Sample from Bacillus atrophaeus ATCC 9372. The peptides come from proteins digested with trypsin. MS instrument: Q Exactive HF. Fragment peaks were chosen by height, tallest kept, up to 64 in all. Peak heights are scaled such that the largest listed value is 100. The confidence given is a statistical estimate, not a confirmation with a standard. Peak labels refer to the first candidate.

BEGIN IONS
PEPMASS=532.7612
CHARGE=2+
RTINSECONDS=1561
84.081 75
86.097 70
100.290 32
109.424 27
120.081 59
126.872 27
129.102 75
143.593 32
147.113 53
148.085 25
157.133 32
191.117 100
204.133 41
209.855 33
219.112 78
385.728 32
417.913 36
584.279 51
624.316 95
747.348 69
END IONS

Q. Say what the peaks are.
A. y1 = 147.113 | y2 = 204.133 | y5 = 584.279 | y6 = 747.348 | b2 = 219.112 | y1-18 = 129.102 | a2 = 191.117 | imm(K-17) = 84.081 | imm(F) = 120.081

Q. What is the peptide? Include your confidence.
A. {"AFVYHQDGK": 0.99}

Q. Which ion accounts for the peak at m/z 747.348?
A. The peak at m/z 747.348 is y6: the last 6 residues (YHQDGK), charge 1+.

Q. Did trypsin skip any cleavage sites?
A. Count: 0.